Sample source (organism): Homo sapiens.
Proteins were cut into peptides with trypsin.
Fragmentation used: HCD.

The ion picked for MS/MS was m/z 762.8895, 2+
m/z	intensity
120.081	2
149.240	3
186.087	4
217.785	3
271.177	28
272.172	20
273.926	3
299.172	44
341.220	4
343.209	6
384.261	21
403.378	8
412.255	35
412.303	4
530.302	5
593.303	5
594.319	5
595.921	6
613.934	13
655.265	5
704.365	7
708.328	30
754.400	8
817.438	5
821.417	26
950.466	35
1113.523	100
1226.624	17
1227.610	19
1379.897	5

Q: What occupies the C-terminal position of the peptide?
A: Arginine, written R.

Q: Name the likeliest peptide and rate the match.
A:
1. AGGLIYQ[Deamidated]LDSYAPR [confident]

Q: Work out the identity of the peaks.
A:
272.172 y2
343.209 y3
593.303 y5
708.328 y6
821.417 y7
950.466 y8
1113.523 y9
1226.624 y10
186.087 b3
299.172 b4
412.255 b5
704.365 b7
817.438 b8
271.177 a4
384.261 a5
341.220 int(GGLI)

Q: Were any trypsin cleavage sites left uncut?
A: Zero missed sites.

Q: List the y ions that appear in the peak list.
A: y2, y3, y5, y6, y7, y8, y9 and y10.

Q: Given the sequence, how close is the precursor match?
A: The calculated value is m/z 762.8883, and the resulting error is +1.6 ppm.